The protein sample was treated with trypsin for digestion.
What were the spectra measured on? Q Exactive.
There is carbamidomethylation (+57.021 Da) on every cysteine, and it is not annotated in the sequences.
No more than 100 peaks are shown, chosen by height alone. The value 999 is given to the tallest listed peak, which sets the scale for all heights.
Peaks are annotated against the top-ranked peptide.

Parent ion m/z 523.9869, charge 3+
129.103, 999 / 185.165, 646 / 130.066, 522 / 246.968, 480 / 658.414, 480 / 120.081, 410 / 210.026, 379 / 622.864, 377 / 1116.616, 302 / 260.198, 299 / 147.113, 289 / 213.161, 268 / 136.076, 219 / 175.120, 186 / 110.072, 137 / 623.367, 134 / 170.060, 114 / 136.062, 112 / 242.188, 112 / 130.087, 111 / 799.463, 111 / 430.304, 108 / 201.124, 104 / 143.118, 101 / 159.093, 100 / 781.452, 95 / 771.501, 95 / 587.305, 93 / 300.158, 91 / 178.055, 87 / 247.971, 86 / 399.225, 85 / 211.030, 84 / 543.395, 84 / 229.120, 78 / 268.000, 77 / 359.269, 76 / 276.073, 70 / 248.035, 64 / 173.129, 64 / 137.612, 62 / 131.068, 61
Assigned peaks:
y_1-H2O 129.103
y_1-NH3 130.087
y_1 147.113
a_2 185.165
internal LD-CO 201.124
b_2 213.161
internal LD 229.120
y_2-H2O 242.188
y_2 260.198
internal DLA 300.158
y_3 359.269
internal DLAV 399.225
y_4 430.304
y_5 543.395
y_11^2 622.864
y_11^2 13C 623.367
y_6 658.414
y_7 771.501
b_7-H2O 781.452
b_7 799.463
y_10 1116.616
Plausible peptides:
1) VLLKDETLDLAVLK, high
Error: -0.0 ppm
Explained intensity: 58%
Order taken from the database: V1-L2, D5-T7